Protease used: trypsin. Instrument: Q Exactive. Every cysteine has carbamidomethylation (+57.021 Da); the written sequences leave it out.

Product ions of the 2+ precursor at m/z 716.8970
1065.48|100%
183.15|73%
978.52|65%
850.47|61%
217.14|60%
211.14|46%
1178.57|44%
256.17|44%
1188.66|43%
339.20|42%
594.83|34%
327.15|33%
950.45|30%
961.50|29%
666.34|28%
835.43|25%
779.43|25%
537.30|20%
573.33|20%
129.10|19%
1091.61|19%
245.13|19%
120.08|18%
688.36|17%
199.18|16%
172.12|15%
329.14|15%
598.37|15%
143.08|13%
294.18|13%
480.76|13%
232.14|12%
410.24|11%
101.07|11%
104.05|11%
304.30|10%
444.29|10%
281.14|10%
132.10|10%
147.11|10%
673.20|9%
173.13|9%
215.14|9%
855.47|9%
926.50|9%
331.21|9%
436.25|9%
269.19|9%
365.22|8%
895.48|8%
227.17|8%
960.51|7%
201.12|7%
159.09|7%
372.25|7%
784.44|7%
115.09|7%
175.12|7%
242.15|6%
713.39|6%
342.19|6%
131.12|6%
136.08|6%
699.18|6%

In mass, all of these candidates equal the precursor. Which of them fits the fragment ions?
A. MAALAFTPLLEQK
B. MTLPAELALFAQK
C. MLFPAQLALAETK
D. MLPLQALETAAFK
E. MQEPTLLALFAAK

The peptide is MLPLQALETAAFK (D). Counting the matched b and y ions gives 1 for A, 2 for B, 5 for C, 13 for D and 2 for E.

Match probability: 0.99
Peak identities:
101.07	imm(Q)
104.05	imm(M)
120.08	imm(F)
129.10	y1-H2O
147.11	y1
217.14	a2
245.13	b2
294.18	y2
339.20	PLQ internal
365.22	y3
410.24	PLQA internal
436.25	y4
480.76	y9-H2O²⁺
537.30	y5
594.83	y11²⁺
666.34	y6
779.43	y7
850.47	y8
960.51	y9-H2O
961.50	y9-NH3
978.52	y9
1091.61	y10
1188.66	y11
Further peaks fit a co-eluting peptide: AALLDDFDEIVGR, charge 2, m/z 717.36; its peaks: b2 143.08, y1 175.12, y2 232.14, b3 256.17, y3 331.21, y4 444.29, y5 573.33, y6 688.36, y7 835.43, y8 950.45, y9 1065.48, y10 1178.57